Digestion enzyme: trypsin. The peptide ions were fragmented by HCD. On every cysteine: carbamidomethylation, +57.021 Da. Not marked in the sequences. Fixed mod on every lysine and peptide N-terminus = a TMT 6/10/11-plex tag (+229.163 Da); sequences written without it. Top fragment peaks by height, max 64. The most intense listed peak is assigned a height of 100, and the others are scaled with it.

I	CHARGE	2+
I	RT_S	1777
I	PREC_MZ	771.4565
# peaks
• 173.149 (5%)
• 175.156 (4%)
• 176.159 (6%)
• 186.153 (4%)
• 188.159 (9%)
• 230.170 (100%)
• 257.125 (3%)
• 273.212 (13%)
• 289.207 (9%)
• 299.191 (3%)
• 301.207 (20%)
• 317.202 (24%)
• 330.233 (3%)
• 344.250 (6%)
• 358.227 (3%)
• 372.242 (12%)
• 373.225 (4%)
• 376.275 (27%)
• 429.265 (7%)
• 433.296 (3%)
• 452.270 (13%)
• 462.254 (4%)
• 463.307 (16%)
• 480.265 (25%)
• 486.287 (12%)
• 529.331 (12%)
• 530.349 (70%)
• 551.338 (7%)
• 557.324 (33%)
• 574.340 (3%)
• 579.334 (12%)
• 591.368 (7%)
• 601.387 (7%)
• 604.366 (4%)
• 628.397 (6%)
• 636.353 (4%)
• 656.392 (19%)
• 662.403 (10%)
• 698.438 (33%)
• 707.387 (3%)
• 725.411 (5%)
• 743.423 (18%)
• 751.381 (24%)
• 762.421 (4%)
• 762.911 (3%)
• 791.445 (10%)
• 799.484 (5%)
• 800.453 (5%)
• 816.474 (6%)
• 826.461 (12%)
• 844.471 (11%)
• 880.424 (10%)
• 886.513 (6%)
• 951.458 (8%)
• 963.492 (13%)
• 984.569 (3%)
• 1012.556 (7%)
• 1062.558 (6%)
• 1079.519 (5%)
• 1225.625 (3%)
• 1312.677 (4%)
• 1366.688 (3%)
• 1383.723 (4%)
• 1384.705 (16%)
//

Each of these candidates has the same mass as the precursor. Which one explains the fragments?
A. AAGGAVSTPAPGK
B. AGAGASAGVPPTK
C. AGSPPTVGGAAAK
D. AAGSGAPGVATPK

Which one? A, AAGGAVSTPAPGK.

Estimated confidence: 99%
Peak assignments: 376.28 y1; 433.30 y2; 530.35 y3; 601.39 y4; 698.44 y5; 799.48 y6; 886.51 y7; 301.21 b1; 372.24 b2; 429.27 b3; 486.29 b4; 557.32 b5; 656.39 b6; 743.42 b7; 844.47 b8; 1012.56 b10; 725.41 b7-H2O; 826.46 b8-H2O; 273.21 a1; 344.25 a2; 529.33 a5; 628.40 a6; 816.47 a8; 984.57 a10; 257.13 internal AGGA; 230.17 cleaved tag